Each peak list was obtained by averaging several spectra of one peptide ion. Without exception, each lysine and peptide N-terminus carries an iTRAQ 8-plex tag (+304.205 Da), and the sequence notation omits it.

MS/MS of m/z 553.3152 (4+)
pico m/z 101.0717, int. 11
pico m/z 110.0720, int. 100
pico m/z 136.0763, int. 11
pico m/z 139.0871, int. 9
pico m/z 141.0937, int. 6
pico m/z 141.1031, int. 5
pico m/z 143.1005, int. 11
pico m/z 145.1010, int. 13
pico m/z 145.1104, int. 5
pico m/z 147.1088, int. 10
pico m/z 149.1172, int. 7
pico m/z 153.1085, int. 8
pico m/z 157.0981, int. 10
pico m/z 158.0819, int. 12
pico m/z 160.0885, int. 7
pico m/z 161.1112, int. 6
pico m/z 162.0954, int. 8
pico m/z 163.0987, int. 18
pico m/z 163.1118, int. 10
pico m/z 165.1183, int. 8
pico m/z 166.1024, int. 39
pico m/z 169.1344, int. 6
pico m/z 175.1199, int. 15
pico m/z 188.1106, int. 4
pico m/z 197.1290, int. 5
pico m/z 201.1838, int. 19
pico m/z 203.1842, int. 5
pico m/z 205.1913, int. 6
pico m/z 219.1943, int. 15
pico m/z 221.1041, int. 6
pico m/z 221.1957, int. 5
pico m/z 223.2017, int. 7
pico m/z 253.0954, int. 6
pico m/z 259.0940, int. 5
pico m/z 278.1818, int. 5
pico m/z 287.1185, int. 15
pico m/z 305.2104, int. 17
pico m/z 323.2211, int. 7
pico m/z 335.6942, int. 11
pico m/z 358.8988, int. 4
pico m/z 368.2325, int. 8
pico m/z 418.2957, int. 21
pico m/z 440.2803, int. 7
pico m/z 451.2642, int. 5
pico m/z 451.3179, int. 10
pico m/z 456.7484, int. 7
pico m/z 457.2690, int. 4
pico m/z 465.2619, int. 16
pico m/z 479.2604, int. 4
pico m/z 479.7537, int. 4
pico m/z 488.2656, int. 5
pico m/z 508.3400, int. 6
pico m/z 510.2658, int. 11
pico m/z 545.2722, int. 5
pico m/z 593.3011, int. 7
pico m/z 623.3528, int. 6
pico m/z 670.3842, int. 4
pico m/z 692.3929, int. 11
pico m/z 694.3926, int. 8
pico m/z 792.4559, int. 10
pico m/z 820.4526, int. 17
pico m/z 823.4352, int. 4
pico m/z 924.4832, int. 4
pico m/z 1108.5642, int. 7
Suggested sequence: IHDKPSTEAITSFR
Match probability: 99%
Mods: only the fixed ones; Chemical formula: C84[13C]14H160N26[15N]2O29; Theoretical neutral mass: 2209.2316 Da; Backbone bonds with an ion: 10 of 13; From protein: Ribonuclease R (rnr, P21499); Residues whose order the peaks leave open: P5-S6, T11-F13
Explained peaks: 110.0720 = immonium H, 175.1199 = y(1), 278.1818 = b(2) 2+, 305.2104 = cleaved tag, 335.6942 = b(3) 2+, 368.2325 = b(4) 3+, 418.2957 = b(1), 510.2658 = y(4), 623.3528 = y(5), 670.3842 = b(3), 694.3926 = y(6), 823.4352 = y(7), 924.4832 = y(8), 1108.5642 = y(10)

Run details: The sample derives from Escherichia coli. MS/MS fragmentation: HCD.